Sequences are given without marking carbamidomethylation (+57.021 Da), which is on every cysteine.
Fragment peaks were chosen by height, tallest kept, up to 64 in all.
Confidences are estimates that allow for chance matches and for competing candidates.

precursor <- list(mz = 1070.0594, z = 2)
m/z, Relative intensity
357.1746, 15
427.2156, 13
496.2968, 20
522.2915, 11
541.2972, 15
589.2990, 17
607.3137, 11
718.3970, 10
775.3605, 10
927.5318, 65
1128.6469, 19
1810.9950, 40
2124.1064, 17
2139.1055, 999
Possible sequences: {"EINLAPDSSSVVVSGLMVATK, carrying a sodium ion in place of a proton (+21.982 Da) at an undetermined site": "40%"}
Neutral mass: 2138.104 Da
Annotation: 357.17 (b3) | 541.30 (b5) | 775.36 (b7) | 2139.11 (p)

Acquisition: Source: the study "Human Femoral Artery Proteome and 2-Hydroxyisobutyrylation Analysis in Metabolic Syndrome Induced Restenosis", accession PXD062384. The sample comes from Homo sapiens. Enzymatic digestion was performed using trypsin. Instrument of acquisition: timsTOF Pro. These are deconvoluted peaks, so an ion of higher charge, the precursor included, can appear at its 1+ m/z.